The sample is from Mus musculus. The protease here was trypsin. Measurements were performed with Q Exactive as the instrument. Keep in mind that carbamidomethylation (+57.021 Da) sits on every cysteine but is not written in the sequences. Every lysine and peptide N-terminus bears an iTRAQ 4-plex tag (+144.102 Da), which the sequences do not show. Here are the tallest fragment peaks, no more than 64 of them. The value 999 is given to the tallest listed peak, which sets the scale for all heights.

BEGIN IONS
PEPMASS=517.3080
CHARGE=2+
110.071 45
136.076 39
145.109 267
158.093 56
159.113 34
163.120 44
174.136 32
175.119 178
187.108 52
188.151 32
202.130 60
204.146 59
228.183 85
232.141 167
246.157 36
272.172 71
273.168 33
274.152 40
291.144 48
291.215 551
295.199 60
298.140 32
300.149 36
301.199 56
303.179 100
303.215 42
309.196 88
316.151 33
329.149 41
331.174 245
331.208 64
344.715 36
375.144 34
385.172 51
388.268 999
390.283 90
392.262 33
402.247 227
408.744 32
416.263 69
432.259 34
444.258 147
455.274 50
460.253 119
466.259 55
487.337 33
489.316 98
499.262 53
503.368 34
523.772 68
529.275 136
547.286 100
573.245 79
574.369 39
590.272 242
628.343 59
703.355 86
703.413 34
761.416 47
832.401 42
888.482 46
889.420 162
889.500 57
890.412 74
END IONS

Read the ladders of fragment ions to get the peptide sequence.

The 2+ precursor at m/z 517.3080 corresponds to a neutral mass of 1032.601 Da.

y-ion series, C-terminus onward, starting at 19.018 (water plus a proton):
y1 291.215: +272.197 = K(+144.10)
y2 388.268: +97.053 = P
y3 487.337: +99.069 = V
y4 574.369: +87.032 = S
y5 703.413: +129.044 = E
Interval from the last y ion to the full peptide (MH+): 330.20 = possibly W, or S + V, after taking off the terminal +144.10

The b ladder begins at 1.007 (a proton) and is read from the N-terminus:
b1 232.141: +231.134 = S with the terminal +144.10
b2 331.208: +99.067 = V
b3 460.253: +129.045 = E
b4 547.286: +87.033 = S
Remaining mass between the last b ion and MH+ - H2O: 468.31 = an unassigned stretch

Assigned peptide SVESVPK, theoretical mass 1032.606 Da.

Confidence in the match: 99%
Fragment annotation:
y1 291.22
y2 388.27
y3 487.34
y4 574.37
y5 703.41
b1 232.14
b2 331.21
b3 460.25
b4 547.29
b4-H2O 529.28
b5-H2O 628.34
a1 204.15
a2 303.22
a3 432.26
internal VES-H2O 298.14
internal VES 316.15
tag ion 145.11